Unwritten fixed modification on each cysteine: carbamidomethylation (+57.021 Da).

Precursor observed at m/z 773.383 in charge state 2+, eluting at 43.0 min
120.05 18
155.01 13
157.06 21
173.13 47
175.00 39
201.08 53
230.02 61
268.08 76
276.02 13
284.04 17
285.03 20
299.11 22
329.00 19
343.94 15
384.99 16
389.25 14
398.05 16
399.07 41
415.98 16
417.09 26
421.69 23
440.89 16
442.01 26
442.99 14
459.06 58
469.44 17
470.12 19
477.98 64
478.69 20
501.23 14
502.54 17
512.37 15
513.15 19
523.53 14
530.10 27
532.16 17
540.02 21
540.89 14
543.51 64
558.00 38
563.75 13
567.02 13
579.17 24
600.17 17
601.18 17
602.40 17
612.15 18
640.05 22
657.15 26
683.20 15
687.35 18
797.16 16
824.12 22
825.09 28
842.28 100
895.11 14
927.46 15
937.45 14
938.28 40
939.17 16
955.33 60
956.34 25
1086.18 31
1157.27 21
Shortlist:
1. NDNDVVNAIMALTVG, 99%
Modified residues: none
Intensity explained: 36%
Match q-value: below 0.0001
Precursor neutral mass: 1544.751 Da
Order not shown by the fragments: N1-D2, N7-A8, M10-A11, V14-G15
Fragment matches:
120.05 18 n/a
155.01 13 n/a
157.06 21 y2-H2O
173.13 47 n/a
175.00 39 y2
201.08 53 n/a
230.02 61 b2
268.08 76 n/a
276.02 13 y3
284.04 17 n/a
285.03 20 n/a
299.11 22 n/a
329.00 19 n/a
343.94 15 b3
384.99 16 n/a
389.25 14 y4
398.05 16 n/a
399.07 41 n/a
415.98 16 n/a
417.09 26 n/a
421.69 23 n/a
440.89 16 n/a
442.01 26 b4-NH3
442.99 14 n/a
459.06 58 b4
469.44 17 n/a
470.12 19 n/a
477.98 64 n/a
478.69 20 n/a
501.23 14 n/a
502.54 17 n/a
512.37 15 n/a
513.15 19 n/a
523.53 14 n/a
530.10 27 a5
532.16 17 n/a
540.02 21 b5-H2O
540.89 14 n/a
543.51 64 n/a
558.00 38 b5
563.75 13 n/a
567.02 13 n/a
579.17 24 n/a
600.17 17 n/a
601.18 17 n/a
602.40 17 n/a
612.15 18 n/a
640.05 22 n/a
657.15 26 b6
683.20 15 n/a
687.35 18 n/a
797.16 16 n/a
824.12 22 n/a
825.09 28 n/a
842.28 100 b8
895.11 14 n/a
927.46 15 n/a
937.45 14 n/a
938.28 40 b9-NH3
939.17 16 b9-NH3 iso1
955.33 60 b9
956.34 25 b9 iso1
1086.18 31 n/a
1157.27 21 n/a

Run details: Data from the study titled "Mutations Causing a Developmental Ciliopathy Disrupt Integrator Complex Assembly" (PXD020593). The study's record names Drosophila melanogaster and Homo sapiens. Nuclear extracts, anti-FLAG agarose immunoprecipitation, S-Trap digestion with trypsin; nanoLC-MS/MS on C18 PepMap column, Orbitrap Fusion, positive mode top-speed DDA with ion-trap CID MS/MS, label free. Sample conditions: strain: S2. The sample was digested using trypsin. The instrument in this experiment was Orbitrap Fusion. MS2 resolution: low (0.5 m/z tolerance).